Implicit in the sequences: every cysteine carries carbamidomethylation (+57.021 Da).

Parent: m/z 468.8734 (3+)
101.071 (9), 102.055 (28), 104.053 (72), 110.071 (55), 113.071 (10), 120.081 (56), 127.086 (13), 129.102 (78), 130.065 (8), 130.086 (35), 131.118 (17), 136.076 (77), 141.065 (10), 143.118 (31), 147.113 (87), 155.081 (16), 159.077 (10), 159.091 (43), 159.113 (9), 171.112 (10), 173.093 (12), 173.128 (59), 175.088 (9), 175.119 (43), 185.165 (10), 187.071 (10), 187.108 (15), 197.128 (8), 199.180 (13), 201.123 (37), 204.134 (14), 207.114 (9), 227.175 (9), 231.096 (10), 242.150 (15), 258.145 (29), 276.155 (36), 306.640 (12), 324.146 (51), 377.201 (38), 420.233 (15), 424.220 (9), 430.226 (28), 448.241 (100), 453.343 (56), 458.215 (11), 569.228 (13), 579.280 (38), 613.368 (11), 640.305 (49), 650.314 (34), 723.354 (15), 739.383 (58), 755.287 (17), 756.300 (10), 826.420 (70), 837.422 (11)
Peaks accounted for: 147.113 (y1), 276.155 (y2), 377.201 (y3), 448.241 (y4), 579.280 (y5), 650.314 (y6), 324.146 (b2), 569.228 (b4), 755.287 (b6), 129.102 (y1-H2O), 130.086 (y1-NH3), 258.145 (y2-H2O), 430.226 (y4-H2O), 155.081 (internal-AT-H2O), 159.077 (internal-AD-CO), 173.093 (internal-AT), 187.071 (internal-AD), 231.096 (internal-TE), 102.055 (imm. E), 104.053 (imm. M), 110.071 (imm. H), 159.091 (imm. W)
Proposed sequence: WHMNADAMATEK
Chance of being right: 99%
Runners-up: none in contention
PTMs: none
Chemical formula: C59H89N17O19S2
Calculated monoisotopic mass: 1403.5962 Da
Precursor error: +1.5 ppm
Matched intensity: 51%
Bonds covered: 8 of 11
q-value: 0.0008

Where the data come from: Protease for the digest: trypsin. The fragmentation method was HCD, and the measurements were made on Q Exactive HF.